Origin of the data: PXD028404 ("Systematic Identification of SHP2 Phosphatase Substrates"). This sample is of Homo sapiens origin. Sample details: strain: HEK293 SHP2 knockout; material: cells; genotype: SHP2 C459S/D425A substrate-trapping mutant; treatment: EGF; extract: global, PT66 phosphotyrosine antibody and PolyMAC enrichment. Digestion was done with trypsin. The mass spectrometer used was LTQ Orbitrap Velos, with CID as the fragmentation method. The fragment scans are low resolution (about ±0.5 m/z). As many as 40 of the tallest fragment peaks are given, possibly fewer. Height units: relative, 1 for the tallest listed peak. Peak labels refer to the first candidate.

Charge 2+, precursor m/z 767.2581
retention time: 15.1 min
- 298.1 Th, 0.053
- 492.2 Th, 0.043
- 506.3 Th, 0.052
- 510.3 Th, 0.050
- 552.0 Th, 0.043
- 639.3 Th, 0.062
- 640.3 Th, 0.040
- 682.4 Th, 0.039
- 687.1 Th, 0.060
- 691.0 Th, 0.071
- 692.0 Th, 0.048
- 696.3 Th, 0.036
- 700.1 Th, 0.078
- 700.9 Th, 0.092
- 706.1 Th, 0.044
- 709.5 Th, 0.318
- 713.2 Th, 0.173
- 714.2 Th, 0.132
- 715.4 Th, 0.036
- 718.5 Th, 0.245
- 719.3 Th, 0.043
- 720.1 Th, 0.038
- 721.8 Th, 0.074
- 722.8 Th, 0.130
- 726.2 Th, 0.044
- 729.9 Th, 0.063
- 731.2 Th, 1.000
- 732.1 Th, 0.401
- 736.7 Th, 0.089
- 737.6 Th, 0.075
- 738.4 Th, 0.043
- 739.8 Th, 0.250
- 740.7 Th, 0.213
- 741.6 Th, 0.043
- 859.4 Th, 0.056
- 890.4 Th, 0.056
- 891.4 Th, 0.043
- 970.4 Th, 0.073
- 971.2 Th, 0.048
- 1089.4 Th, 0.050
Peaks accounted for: 506.3: y4; 859.4: y7; 1089.4: y9; 890.4: y8-H3PO4; 970.4: y8-H2O; 298.1: b3-H2O; 718.5: prec-H3PO4^2+
What it could be: {"EGEETEGS(ph)EEDDK": "90%"}
Mods: phosphorylation on S8; Molecular formula: C55H85N14O35P; Precursor error: -1.5 ppm; Share of listed intensity explained: 13%; Protein match: Nuclear autoantigenic sperm protein (NASP, P49321); Residues: 473-485; Organism: Homo sapiens; Precursor neutral mass: 1532.502 Da; Residues whose order the peaks leave open: E1-E4, T5-E6, G7-E9, E10-K13